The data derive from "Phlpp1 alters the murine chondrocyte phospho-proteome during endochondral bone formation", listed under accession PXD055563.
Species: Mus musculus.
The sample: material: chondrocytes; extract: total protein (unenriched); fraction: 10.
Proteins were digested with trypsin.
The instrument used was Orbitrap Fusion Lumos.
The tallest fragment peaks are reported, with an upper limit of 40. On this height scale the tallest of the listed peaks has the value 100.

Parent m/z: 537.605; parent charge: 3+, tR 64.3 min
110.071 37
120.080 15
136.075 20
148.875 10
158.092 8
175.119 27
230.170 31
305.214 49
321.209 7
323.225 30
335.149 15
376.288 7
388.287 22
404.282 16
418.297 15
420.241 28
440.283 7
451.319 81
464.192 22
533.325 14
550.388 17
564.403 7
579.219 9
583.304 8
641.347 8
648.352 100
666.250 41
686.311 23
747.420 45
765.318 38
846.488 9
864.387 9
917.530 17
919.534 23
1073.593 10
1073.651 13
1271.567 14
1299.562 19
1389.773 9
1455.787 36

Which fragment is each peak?
175.119 y1 +R; 335.149 y2 +C[+57.0215]; 464.192 y3 +E; 579.219 y4 +D; 666.250 y5 +S; 765.318 y6 +V; 864.387 y7 +V; 404.282 b1 +[+304.2071]-V; 533.325 b2 +E; 648.352 b3 +D; 747.420 b4 +V; 846.488 b5 +V; 158.092 y1-17; 376.288 a1; 305.214 whole tag

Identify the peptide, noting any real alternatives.
[+304.2071]-VEDVVVSDEC[+57.0215]R [high]

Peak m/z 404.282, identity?
Ion b1 is the peak at m/z 404.282: the first residue (V), charge 1+.

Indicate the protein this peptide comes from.
Glucosamine 6-phosphate N-acetyltransferase (Gnpnat1, Q9JK38), residues 119 to 129.

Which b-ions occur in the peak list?
b1, b2, b3, b4 and b5.

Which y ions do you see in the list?
y1, y2, y3, y4, y5, y6 and y7.